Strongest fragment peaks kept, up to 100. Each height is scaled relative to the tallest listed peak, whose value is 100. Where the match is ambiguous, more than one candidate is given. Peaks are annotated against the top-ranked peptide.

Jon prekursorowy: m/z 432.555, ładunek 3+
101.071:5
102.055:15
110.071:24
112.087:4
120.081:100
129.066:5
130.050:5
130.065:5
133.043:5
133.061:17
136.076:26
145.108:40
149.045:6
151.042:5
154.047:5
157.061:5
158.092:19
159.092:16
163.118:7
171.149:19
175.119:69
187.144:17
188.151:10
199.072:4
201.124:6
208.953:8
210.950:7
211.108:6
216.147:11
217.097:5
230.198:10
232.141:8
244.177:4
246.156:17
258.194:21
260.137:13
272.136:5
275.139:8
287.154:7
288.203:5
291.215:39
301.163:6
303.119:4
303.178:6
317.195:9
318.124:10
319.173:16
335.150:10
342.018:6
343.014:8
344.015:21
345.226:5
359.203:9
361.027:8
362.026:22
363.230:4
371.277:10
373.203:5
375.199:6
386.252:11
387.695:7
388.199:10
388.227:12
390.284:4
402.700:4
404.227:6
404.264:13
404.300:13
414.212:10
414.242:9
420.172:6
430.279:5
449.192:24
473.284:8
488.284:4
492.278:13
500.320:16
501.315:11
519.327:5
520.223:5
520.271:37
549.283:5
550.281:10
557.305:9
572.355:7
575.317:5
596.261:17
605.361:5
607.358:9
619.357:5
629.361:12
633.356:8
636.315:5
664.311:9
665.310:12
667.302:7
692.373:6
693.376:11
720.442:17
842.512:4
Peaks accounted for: 120.081: Imm-F, 175.119: y1, 145.108: cleaved tag, 449.192: y3, 258.194: b1, 158.092: y1-NH3, 596.261: y4, 500.320: b3, 102.055: Imm-E, 629.361: b4, 371.277: b2, 335.150: y2, 318.124: y2-NH3, 230.198: a1, 667.302: y5, 133.043: Imm-C(cam), 112.087: Imm-R-NH3
Proposed peptide: [iTRAQ4plex]-LLEEAFNC[Carbamidomethyl]R, 99%
Modifications: an iTRAQ 4-plex tag on the N-terminus and carbamidomethylation on C8
Backbone bonds with an ion: 8 of 8
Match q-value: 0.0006
Residues the ladder does not order: none

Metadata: The sample material stems from Mus musculus. The sample: material: sperm; itraq mix: Cmtm4 knockout and wild type. Proteins were subjected to digestion with trypsin. Instrument used: Q Exactive.